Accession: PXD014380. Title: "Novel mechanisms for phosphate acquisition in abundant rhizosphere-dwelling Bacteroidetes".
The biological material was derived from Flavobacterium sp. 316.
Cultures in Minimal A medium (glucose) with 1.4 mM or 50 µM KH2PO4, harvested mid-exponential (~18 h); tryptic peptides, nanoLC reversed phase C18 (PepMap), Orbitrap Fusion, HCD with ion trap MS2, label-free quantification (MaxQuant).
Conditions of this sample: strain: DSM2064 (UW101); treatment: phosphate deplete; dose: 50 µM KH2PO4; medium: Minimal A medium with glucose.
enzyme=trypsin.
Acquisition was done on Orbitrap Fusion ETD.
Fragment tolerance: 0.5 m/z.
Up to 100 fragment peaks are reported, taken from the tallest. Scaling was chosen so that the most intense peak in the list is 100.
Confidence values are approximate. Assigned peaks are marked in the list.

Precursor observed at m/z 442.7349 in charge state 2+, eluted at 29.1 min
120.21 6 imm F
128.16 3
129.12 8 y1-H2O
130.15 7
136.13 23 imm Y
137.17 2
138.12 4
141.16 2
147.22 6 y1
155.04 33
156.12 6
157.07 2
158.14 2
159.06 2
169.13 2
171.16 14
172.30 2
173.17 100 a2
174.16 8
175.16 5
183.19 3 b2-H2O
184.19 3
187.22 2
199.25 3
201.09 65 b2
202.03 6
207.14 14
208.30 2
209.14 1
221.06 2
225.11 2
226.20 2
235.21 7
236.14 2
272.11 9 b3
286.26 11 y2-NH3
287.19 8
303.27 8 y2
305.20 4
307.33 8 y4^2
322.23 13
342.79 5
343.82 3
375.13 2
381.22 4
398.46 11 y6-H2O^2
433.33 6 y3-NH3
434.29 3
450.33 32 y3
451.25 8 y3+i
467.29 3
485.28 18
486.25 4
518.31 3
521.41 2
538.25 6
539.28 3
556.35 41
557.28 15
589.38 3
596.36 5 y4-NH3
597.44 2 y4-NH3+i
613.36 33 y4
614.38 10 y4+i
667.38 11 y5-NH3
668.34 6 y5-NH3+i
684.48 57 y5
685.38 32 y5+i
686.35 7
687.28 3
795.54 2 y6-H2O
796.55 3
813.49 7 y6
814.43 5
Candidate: AEAYFRK (confidence 99%)
Mods: none
Monoisotopic mass: 883.4552 Da
Precursor mass error: +0.1 ppm
Matched intensity: 61%
Cleavages seen: 6 of 6
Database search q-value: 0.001
Order taken from the database: none